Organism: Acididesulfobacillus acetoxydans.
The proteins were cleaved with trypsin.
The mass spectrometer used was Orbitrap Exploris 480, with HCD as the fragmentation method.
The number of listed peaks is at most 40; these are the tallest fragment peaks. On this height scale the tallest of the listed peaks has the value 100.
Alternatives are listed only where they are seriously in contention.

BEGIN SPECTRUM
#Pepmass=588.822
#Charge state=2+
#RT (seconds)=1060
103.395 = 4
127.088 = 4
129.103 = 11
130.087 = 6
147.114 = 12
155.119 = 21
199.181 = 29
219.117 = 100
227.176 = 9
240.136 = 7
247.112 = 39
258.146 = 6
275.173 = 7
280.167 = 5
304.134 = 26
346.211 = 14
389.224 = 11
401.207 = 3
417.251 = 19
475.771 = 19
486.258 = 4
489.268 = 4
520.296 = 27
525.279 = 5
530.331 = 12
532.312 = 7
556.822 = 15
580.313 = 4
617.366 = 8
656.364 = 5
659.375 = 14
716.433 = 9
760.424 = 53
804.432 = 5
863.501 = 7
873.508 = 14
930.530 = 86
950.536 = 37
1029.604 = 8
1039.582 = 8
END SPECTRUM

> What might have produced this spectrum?
M(ox)VGITEIAAQK (0.99)

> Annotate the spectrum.
147.114 → y1
275.173 → y2
346.211 → y3
417.251 → y4
530.331 → y5
659.375 → y6
760.424 → y7
873.508 → y8
930.530 → y9
1029.604 → y10
247.112 → b2
304.134 → b3
129.103 → y1-H2O
130.087 → y1-NH3
258.146 → y2-NH3
240.136 → b3-CH4SO
219.117 → a2
556.822 → precursor-CH4SO(2+)
580.313 → precursor-NH3(2+)
401.207 → int(GITE)
Another precursor seems to contribute: LISFVKENVK (2+, m/z 588.86): b2 227.176, y4 489.268, y5 617.366, y6 716.433, y7 863.501, y8 950.536